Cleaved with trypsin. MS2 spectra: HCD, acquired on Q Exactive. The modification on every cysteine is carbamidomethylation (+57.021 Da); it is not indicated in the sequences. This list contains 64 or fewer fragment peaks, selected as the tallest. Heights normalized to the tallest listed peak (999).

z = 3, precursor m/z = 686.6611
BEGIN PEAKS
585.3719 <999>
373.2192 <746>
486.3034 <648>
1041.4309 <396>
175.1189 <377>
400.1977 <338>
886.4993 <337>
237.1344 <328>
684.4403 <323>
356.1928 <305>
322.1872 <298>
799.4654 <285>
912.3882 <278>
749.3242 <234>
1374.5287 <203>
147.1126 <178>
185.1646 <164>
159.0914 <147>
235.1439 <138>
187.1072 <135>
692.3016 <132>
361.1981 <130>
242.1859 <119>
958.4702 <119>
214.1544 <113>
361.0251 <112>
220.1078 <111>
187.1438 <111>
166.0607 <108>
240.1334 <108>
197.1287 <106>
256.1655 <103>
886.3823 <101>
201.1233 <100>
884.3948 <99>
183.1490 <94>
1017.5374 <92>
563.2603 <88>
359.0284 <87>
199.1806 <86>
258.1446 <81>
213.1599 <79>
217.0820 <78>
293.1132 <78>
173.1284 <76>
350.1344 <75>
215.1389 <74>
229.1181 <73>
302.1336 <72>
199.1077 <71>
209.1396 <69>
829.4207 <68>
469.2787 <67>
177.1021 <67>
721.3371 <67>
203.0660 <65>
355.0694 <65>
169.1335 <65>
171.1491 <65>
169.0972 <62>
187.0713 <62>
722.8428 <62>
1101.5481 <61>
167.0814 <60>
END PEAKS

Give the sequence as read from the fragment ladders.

For precursor m/z 686.6611 and charge 3+: neutral mass 2056.961 Da.

y series, read from the C-terminus, beginning at water plus a proton (19.018):
y1 175.1189: +156.1011 = R
y3 373.2192: +198.1003 = maybe P + T; order not shown
y4 486.3034: +113.0842 = L/I
y5 585.3719: +99.0685 = V
y6 684.4403: +99.0684 = V
y7 799.4654: +115.0251 = D
y8 886.4993: +87.0339 = S
y9 1017.5374: +131.0381 = M
From the final y ion to the full peptide (MH+): 1040.43 = residues not identified by this step

Reading the b ions from the N-terminus, with a proton (1.007) as the start:
b2 237.1344: +236.1271 = maybe H + V; order not shown
b3 400.1977: +163.0633 = Y
b4 563.2603: +163.0626 = Y
b5 692.3016: +129.0413 = E
b6 749.3242: +57.0226 = G
b7 912.3882: +163.0640 = Y
b8 1041.4309: +129.0427 = E
b? 1374.5287: +333.0978 = maybe M(+15.99) + W; order not shown

These singly charged ions give only part of the sequence: [236.1271 Da]YYEGYEMSDVVL[198.1003 Da]R. L = Leu or Ile.

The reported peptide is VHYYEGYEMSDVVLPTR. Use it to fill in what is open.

Gap 236.1271 -> VH (236.127)
Gap 198.1003 -> PT (198.100)
Total: 2056.956 Da calculated, 2056.961 Da from the precursor.

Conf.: very high, 99%
Peak assignments: y1 (175.12), y3 (373.22), y4 (486.30), y5 (585.37), y6 (684.44), y7 (799.47), y8 (886.50), y9 (1017.54), b2 (237.13), b3 (400.20), b4 (563.26), b5 (692.30), b6 (749.32), b7 (912.39), b8 (1041.43), b11 (1374.53), y3-NH3 (356.19), y4-NH3 (469.28), y4-NH3²⁺ (235.14), a2 (209.14), a7 (884.39), int. VL-CO (185.16), int. EG (187.07), int. PT (199.11), int. SD (203.07), int. VL (213.16), int. YE (293.11), int. SDV (302.13), int. YEG (350.13)